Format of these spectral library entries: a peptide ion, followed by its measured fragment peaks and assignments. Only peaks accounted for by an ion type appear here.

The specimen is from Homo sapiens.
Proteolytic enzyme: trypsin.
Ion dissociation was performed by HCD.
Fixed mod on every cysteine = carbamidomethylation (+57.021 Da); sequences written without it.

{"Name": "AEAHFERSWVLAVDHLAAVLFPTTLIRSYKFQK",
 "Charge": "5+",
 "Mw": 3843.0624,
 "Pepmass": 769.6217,
 "ms2": [[110.072, 1.00, "H immonium"], [120.081, 0.43, "F immonium"], [129.103, 0.13, "y1-H2O"], [173.093, 0.16, "a2"], [187.144, 0.15, "int. TL-CO"], [201.087, 0.15, "b2"], [215.140, 0.18, "int. TL"], [242.150, 0.16, "int. AAV"], [258.145, 0.09, "y2-NH3"], [275.172, 0.09, "y2"], [284.197, 0.11, "int. VLA"], [355.234, 0.12, "int. LAAV"], [409.183, 0.10, "b4"], [422.241, 0.14, "y3"], [557.758, 0.13, "b9++"], [583.622, 0.84, "b15+++"], [607.290, 0.27, "b10++"], [621.317, 0.38, "b16+++"], [644.996, 0.44, "b17+++"], [645.330, 0.65, "b17+++ iso1"], [663.833, 0.23, "b11++"], [668.676, 0.49, "b18+++"], [699.352, 0.30, "b12++"], [732.420, 0.11, "y12-H2O++"], [732.924, 0.13, "y12-H2O++ iso1"], [741.428, 0.82, "y12++"], [766.217, 0.10, "precursor-NH3^5"], [766.420, 0.14, "precursor-NH3^5 iso1"], [806.398, 0.88, "b14++"], [814.962, 0.53, "y13++"], [815.464, 0.61, "y13++ iso1"], [871.504, 0.58, "y14++"], [874.930, 0.35, "b15++"], [921.039, 0.35, "y15++"], [956.558, 0.52, "y16++"], [966.991, 0.17, "b17++"], [992.076, 0.77, "y17++"], [1002.506, 0.31, "b18++"], [1052.042, 0.25, "b19++"], [1108.584, 0.11, "b20++"], [1109.085, 0.17, "b20++ iso1"], [1213.576, 0.10, "b10"], [1481.851, 0.38, "y12"], [1611.794, 0.14, "b14"]]}
How sure: 99%